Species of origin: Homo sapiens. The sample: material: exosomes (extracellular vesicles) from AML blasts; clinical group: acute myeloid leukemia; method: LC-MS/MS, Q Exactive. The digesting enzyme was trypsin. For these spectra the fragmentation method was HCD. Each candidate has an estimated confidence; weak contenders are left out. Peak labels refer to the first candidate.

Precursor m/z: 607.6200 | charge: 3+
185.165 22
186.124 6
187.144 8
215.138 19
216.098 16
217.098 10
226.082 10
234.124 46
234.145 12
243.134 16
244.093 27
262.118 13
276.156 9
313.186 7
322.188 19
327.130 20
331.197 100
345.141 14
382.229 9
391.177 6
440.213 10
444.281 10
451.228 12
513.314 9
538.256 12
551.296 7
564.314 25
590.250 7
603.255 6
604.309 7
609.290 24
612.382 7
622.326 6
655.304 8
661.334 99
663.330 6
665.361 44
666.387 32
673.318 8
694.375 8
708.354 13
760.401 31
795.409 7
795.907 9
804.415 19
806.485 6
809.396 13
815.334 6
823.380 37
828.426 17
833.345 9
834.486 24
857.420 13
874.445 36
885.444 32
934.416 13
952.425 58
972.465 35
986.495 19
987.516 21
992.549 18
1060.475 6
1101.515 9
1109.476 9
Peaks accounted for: 234.145 is y2 +SK, 331.197 is y3 +P, 444.281 is y4 +I, 604.309 is y5 +C(cam), 661.334 is y6 +G, 760.401 is y7 +V, 874.445 is y8 +N, 244.093 is b2 +NE, 345.141 is b3 +T, 673.318 is b7, 833.345 is b8 +C(cam), 1060.475 is b10 +LN, 313.186 is y3-18, 857.420 is y8-17, 226.082 is b2-18, 327.130 is b3-18, 440.213 is b4-18, 655.304 is b7-18, 815.334 is b8-18, 216.098 is a2
Leading candidate: NETLGGTC(cam)LNVGC(cam)IPSK with an M+1 precursor, strong
Modified residues: carbamidomethylation on C8 and carbamidomethylation on C13
Chemical formula: C74H126N22O27S2
Intensity explained: 38%
Source protein: Dihydrolipoyl dehydrogenase, mitochondrial (DLD, P09622)
Position in protein: 73-89
Species: Homo sapiens